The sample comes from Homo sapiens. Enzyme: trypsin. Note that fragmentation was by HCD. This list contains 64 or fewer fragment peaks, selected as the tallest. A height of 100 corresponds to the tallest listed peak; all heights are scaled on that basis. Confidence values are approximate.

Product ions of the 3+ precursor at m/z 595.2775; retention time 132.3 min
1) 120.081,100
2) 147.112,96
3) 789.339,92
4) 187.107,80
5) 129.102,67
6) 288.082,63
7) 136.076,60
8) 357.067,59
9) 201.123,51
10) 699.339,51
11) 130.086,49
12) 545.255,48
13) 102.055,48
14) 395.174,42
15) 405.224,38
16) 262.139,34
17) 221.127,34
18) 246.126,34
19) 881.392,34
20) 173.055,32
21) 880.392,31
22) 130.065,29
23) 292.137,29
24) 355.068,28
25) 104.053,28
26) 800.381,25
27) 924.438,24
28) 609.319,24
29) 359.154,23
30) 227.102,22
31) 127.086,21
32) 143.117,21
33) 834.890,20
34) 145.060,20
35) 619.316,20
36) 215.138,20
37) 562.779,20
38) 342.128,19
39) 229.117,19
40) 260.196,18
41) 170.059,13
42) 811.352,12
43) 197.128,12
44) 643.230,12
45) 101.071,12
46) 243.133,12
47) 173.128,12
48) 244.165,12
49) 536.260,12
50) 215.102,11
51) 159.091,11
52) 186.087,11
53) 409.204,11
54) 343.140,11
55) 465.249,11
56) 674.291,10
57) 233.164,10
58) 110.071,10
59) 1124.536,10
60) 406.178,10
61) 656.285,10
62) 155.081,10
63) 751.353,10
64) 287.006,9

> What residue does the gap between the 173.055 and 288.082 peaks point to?
Measured gap 115.027 versus residue mass 115.027: a match to aspartate (D).

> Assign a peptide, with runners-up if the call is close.
N(+0.98)GDVC(+57.02)ISILHEPGEDK 0.99

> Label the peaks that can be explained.
y1: 147.112
y2: 262.139
y5: 545.255
y6: 674.291
y7: 811.352
y7++: 406.178
y8: 924.438
y10: 1124.536
y10++: 562.779
y11++: 619.316
y12++: 699.339
y15++: 834.890
b2: 173.055
b3: 288.082
y1-H2O: 129.102
y1-NH3: 130.086
y6-H2O: 656.285
b6-NH3: 643.230
a2: 145.060
imm E: 102.055
imm H: 110.071